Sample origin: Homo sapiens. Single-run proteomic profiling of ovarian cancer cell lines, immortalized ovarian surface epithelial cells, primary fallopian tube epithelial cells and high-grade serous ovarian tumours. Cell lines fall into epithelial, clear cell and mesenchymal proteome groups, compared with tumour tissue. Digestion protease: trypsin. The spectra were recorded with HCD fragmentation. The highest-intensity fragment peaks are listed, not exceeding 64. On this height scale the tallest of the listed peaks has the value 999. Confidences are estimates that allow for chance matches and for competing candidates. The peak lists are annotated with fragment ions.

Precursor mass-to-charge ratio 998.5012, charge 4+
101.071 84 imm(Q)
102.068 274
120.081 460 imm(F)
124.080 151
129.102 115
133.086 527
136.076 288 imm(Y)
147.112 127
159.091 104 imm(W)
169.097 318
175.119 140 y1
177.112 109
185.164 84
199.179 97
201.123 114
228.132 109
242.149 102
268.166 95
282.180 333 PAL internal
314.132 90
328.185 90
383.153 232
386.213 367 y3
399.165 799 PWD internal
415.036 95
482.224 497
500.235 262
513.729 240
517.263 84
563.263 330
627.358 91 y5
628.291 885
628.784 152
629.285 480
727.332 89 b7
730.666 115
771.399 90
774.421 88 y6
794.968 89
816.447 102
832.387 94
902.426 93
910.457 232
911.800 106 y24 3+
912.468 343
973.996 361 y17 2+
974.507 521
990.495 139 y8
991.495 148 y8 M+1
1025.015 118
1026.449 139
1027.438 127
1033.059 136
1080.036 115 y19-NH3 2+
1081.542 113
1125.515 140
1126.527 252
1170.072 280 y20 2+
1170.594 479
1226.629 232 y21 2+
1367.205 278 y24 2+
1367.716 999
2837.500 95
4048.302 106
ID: (ac)-DGTSVQPWDVMPALLYQTPAGDLDKFISEFLQPNR
Estimated confidence: 0.90
Other possibilities: none in contention
Mods: acetylation on the N-terminus | Molecular formula: C181H272N44O56S | Monoisotopic mass: 3989.9510 Da | Bonds covered: 10 of 34 | Source protein: 2'-5'-oligoadenylate synthase 3 (OAS3, Q9Y6K5) | Precursor neutral mass: 3989.976 Da